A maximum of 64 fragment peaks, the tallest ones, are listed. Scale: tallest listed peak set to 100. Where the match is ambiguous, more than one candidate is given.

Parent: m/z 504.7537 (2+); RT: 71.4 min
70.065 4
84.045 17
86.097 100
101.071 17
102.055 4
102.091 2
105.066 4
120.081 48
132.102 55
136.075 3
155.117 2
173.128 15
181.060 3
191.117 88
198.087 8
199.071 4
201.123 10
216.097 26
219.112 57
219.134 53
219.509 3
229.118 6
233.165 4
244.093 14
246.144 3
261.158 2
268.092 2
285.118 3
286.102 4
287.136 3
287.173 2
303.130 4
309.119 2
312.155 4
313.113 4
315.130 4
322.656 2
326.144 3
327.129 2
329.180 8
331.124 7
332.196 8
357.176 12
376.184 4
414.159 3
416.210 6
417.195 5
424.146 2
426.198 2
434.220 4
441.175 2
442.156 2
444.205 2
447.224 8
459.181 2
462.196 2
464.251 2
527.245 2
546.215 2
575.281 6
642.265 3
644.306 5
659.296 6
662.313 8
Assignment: AFIDQSQSL
Reliability: 0.99
Monoisotopic mass: 1007.4924 Da | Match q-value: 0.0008 | Protein match: Ribonucleoside-diphosphate reductase large subunit (RRM1, P23921) | Protein's organism: Homo sapiens | Neutral mass: 1007.493 Da | Residues whose order the peaks leave open: A1-F2
What each peak is: y1 132.102, y2 219.134, y4 434.220, b2 219.112, b3 332.196, b4 447.224, b5 575.281, b6 662.313, y2-H2O 201.123, y3-H2O 329.180, y4-H2O 416.210, y4-NH3 417.195, y6-H2O 659.296, b6-H2O 644.306, a2 191.117, internal QS-H2O 198.087, internal QS 216.097, internal ID 229.118, internal FI-CO 233.165, internal DQ 244.093, internal FI 261.158, internal SQS-H2O 285.118, internal SQS 303.130, internal DQS-H2O 313.113, internal DQS 331.124, internal IDQ 357.176, internal FID 376.184, internal IDQS 444.205, internal DQSQ 459.181, immonium Q-NH3 84.045, immonium L/I 86.097, immonium Q 101.071, immonium F 120.081

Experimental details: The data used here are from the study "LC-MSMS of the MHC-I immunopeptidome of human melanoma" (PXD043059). The specimen is from Homo sapiens. Conditions of this sample: extract: MHC class I immunoprecipitated peptides. No digest: the peptides were measured without adding a protease. The instrument used was orbitrap.